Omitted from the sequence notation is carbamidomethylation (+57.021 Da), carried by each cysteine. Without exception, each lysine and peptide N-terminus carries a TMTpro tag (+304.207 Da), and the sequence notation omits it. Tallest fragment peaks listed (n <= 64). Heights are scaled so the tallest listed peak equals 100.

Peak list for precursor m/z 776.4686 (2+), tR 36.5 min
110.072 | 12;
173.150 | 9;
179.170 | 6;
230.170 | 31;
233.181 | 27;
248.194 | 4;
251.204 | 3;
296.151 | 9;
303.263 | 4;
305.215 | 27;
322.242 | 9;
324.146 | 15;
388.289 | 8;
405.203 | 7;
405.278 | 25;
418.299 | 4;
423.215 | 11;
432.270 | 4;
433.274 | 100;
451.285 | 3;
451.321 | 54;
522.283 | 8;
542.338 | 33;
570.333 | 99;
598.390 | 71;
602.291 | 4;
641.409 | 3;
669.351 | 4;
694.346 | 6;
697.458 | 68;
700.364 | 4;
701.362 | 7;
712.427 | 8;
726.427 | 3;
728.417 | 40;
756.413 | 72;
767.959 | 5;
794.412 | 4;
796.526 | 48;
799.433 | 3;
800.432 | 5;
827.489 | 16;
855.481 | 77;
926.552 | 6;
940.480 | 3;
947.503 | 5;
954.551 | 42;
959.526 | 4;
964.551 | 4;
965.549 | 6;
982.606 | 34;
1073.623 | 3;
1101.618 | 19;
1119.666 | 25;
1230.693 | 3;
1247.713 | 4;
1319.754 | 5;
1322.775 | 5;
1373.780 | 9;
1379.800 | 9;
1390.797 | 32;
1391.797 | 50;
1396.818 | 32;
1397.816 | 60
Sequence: QHWVVFK
Assignment confidence: near certain, 99%
Molecular formula: C63[13C]14H116N14[15N]4O15
Precursor error: +0.5 ppm
Intensity explained: 70%
Organism: Homo sapiens
Precursor neutral mass: 1550.923 Da
Matched peaks:
110.072 | 12 "Imm-H";
173.150 | 9 "unknown";
179.170 | 6 "unknown";
230.170 | 31 "unknown";
233.181 | 27 "unknown";
248.194 | 4 "unknown";
251.204 | 3 "unknown";
296.151 | 9 "int. HW-CO";
303.263 | 4 "unknown";
305.215 | 27 "cleaved tag";
322.242 | 9 "unknown";
324.146 | 15 "int. HW";
388.289 | 8 "unknown";
405.203 | 7 "unknown";
405.278 | 25 "a1";
418.299 | 4 "unknown";
423.215 | 11 "int. HWV";
432.270 | 4 "unknown";
433.274 | 100 "b1";
451.285 | 3 "unknown";
451.321 | 54 "y1";
522.283 | 8 "int. HWVV";
542.338 | 33 "a2";
570.333 | 99 "b2";
598.390 | 71 "y2";
602.291 | 4 "unknown";
641.409 | 3 "unknown";
669.351 | 4 "unknown";
694.346 | 6 "unknown";
697.458 | 68 "y3";
700.364 | 4 "unknown";
701.362 | 7 "unknown";
712.427 | 8 "unknown";
726.427 | 3 "unknown";
728.417 | 40 "a3";
756.413 | 72 "b3";
767.959 | 5 "parent-NH3^2+";
794.412 | 4 "unknown";
796.526 | 48 "y4";
799.433 | 3 "unknown";
800.432 | 5 "unknown";
827.489 | 16 "a4";
855.481 | 77 "b4";
926.552 | 6 "a5";
940.480 | 3 "unknown";
947.503 | 5 "unknown";
954.551 | 42 "b5";
959.526 | 4 "unknown";
964.551 | 4 "unknown";
965.549 | 6 "unknown";
982.606 | 34 "y5";
1073.623 | 3 "a6";
1101.618 | 19 "b6";
1119.666 | 25 "y6";
1230.693 | 3 "unknown";
1247.713 | 4 "unknown";
1319.754 | 5 "unknown";
1322.775 | 5 "unknown";
1373.780 | 9 "unknown";
1379.800 | 9 "unknown";
1390.797 | 32 "unknown";
1391.797 | 50 "unknown";
1396.818 | 32 "unknown";
1397.816 | 60 "unknown"

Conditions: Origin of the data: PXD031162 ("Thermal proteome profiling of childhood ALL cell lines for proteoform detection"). Biological source: Homo sapiens. Thermal proteome profiling of 20 childhood B cell precursor acute lymphoblastic leukemia cell lines was used to detect functional proteoform groups from peptide melting curves and to link proteoform thermal stability to drug sensitivity. Each TMTpro 16-plex set combines eight heating temperatures (41–63 °C) of two cell lines and was deeply fractionated by HiRIEF before LC-MS/MS. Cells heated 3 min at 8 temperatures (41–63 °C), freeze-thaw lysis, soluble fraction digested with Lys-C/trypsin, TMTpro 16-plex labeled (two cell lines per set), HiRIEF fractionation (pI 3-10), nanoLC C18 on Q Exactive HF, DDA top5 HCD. Recorded for this sample: material: cells; health: childhood B cell precursor acute lymphoblastic leukemia; extract: soluble protein after heat treatment; fraction: 56. Enzyme: trypsin. These are HCD spectra acquired on Q Exactive HF.